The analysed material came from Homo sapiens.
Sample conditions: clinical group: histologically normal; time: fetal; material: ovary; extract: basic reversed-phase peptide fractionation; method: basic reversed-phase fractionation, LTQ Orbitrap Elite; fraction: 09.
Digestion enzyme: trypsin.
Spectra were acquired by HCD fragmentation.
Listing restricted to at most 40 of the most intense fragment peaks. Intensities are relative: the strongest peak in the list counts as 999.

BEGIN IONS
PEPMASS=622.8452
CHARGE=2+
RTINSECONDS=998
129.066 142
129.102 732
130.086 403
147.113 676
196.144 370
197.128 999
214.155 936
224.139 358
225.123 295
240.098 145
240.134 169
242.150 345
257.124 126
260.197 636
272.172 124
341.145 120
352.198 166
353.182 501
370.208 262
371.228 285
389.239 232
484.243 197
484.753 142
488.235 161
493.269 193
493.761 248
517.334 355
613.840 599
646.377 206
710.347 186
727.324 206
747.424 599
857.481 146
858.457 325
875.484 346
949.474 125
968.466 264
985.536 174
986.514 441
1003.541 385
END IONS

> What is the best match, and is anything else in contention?
QLQQTEKELK
Confidence in the match: very strong, 99%

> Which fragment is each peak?
mz,ion
147.113,y1
260.197,y2
389.239,y3
517.334,y4
646.377,y5
747.424,y6
875.484,y7
1003.541,y8
242.150,b2
370.208,b3
129.102,y1-H2O
130.086,y1-NH3
371.228,y3-H2O
858.457,y7-NH3
985.536,y8-H2O
986.514,y8-NH3
493.269,y8-H2O²⁺
493.761,y8-NH3²⁺
224.139,b2-H2O
225.123,b2-NH3
352.198,b3-H2O
353.182,b3-NH3
710.347,b6-H2O
968.466,b8-NH3
484.243,b8-H2O²⁺
214.155,a2
613.840,precursor-H2O²⁺
257.124,internal QQ
488.235,internal TEKE

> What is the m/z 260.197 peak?
For m/z 260.197, the assignment is y2: the last 2 residues (LK), charge 1+.

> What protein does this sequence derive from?
Structural maintenance of chromosomes protein 1B (SMC1B, Q8NDV3), residues 276 to 285.

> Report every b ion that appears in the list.
b2 and b3.

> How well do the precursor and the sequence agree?
Calculated m/z: 622.8459; error: -1.1 ppm.